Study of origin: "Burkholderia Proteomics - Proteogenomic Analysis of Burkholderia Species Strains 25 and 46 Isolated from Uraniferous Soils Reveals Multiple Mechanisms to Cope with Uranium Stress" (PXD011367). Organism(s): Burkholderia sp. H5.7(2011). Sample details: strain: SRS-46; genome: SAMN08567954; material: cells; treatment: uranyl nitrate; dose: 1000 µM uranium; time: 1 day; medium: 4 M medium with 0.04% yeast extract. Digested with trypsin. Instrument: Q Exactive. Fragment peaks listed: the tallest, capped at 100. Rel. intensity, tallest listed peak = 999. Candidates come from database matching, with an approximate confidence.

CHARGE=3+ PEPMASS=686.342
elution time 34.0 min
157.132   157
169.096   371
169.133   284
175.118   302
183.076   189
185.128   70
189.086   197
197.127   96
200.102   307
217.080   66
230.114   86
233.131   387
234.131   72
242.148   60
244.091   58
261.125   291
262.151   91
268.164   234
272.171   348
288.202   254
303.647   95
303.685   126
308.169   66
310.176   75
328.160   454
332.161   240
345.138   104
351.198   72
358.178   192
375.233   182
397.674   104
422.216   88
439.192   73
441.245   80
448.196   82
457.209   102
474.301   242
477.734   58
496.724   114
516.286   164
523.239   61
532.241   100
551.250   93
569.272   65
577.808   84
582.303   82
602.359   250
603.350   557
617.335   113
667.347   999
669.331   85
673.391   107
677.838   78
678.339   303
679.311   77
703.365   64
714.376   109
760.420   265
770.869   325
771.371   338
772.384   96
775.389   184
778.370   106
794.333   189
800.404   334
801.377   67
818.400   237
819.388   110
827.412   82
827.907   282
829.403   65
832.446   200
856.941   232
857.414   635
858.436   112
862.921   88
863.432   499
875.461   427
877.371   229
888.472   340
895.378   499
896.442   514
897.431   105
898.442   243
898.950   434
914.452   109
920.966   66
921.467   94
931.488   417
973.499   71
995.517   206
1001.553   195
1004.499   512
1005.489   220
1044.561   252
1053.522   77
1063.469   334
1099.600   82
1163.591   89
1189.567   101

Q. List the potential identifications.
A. {"DTQLGRGEPVEDSAQVISR": "90%"}

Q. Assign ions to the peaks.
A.
m/z 857.414: b8
m/z 1004.499: y9
m/z 898.950: b17++ 13C
m/z 875.461: y8
m/z 800.404: y15++
m/z 175.118: y1
m/z 760.420: y7
m/z 602.359: y5
m/z 898.442: b17++
m/z 474.301: y4
m/z 856.941: y16++
m/z 189.086: a2
m/z 375.233: y3
m/z 858.436: y8-NH3
m/z 673.391: y6
m/z 345.138: b3
m/z 921.467: y17++ 13C
m/z 262.151: y2
m/z 1053.522: b10
m/z 217.080: b2
m/z 920.966: y17++
m/z 477.734: b9++